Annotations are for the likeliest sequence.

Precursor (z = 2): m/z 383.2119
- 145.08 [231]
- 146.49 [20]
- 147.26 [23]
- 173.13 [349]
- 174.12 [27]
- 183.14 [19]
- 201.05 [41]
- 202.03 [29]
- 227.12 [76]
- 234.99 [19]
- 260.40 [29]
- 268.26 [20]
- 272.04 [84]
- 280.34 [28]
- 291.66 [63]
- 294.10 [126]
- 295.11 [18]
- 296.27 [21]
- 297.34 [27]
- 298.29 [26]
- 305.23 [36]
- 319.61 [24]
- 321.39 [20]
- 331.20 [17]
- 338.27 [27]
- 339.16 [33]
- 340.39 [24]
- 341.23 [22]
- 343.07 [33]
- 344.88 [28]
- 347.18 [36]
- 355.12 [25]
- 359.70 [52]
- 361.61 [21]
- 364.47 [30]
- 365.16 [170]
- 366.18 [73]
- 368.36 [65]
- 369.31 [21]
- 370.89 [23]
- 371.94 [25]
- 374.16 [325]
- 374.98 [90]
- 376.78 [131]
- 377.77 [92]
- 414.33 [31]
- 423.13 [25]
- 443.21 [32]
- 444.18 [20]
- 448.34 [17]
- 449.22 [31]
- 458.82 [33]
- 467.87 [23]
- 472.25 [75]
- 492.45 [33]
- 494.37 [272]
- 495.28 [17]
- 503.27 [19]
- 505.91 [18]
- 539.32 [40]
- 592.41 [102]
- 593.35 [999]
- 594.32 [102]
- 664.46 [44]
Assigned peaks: 147.26: y1 +K, 294.10: y2 +F, 423.13: y3 +Q(deam), 494.37: y4 +A, 593.35: y5 +V, 664.46: y6 +A, 173.13: b2 +TA, 272.04: b3 +V, 343.07: b4 +A, 472.25: b5 +Q(deam), 145.08: a2, 374.16: precursor-H2O++, 495.28: y4 iso1, 594.32: y5 iso1
Rank 1: TAVAQ(deam)FK - 99%
Calculated monoisotopic mass: 764.4069 Da
Error: +3.1 ppm
Intensity explained: 58%
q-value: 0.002
Protein match: Leucyl aminopeptidase (Aminopeptidase T) (SAMN02745229_00281, A0A1M5QEV9)
Position in protein: 260-266
Organism: Butyrivibrio fibrisolvens
Stretches of unproven order: none

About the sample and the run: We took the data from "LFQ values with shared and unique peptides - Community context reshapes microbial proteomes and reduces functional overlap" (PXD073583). Conditions of this sample: medium: YCFA medium. The digest was prepared with trypsin. Peptides were fragmented with CID. The fragment scans are low resolution (about ±0.5 m/z).